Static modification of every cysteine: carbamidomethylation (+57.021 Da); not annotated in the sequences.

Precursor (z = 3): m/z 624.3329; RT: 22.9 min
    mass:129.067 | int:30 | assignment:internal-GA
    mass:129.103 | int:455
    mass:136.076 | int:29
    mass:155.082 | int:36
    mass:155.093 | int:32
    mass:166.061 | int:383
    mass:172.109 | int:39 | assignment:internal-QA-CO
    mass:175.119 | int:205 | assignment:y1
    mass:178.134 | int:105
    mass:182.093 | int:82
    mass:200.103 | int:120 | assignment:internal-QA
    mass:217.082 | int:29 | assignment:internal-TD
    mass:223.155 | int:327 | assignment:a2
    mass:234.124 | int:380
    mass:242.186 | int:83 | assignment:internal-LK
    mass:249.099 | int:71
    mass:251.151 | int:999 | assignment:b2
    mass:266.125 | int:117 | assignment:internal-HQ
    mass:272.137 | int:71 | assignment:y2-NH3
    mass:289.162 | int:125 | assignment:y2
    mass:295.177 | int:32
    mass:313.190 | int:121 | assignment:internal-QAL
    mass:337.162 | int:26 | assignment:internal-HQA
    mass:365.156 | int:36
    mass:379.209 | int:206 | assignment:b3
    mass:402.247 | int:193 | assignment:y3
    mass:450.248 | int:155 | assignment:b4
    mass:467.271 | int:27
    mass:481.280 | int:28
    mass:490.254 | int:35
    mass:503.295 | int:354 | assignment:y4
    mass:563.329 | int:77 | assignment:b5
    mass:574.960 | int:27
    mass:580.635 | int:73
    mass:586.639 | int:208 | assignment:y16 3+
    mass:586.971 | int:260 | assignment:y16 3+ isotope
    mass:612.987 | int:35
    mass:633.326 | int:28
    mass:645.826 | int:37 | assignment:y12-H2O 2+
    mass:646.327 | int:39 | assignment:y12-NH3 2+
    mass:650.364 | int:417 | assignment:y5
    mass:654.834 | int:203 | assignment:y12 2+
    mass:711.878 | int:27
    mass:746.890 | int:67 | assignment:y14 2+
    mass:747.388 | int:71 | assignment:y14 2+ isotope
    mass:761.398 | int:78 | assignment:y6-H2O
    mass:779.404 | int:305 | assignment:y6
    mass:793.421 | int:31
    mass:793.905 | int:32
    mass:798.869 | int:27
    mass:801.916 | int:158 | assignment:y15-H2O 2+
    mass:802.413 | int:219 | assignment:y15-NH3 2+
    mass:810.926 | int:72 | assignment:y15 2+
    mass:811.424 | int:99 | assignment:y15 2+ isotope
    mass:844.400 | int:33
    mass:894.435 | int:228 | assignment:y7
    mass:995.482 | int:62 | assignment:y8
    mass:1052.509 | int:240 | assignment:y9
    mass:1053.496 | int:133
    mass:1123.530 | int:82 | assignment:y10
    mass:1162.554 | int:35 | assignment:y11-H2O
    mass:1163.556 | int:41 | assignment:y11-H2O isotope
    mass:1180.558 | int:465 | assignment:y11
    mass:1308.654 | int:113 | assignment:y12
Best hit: LHQALKGAGTDEFTLNR
Estimated probability: 0.99
Chemical formula: C81H131N25O26
Theoretical neutral mass: 1869.9697 Da
Explained intensity: 76%
Backbone bonds with an ion: 16 of 16
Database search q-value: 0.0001
From protein: Annexin A3 (Anxa3, O35639)
Protein positions: 258-274
Stretches of unproven order: none

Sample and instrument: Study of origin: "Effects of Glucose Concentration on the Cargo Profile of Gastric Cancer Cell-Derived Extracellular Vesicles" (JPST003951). Species: Mus musculus. The sample: strain: GAN-KP gastric cancer cells; material: extracellular vesicles from conditioned medium. Protease: trypsin. The instrument used was Q Exactive.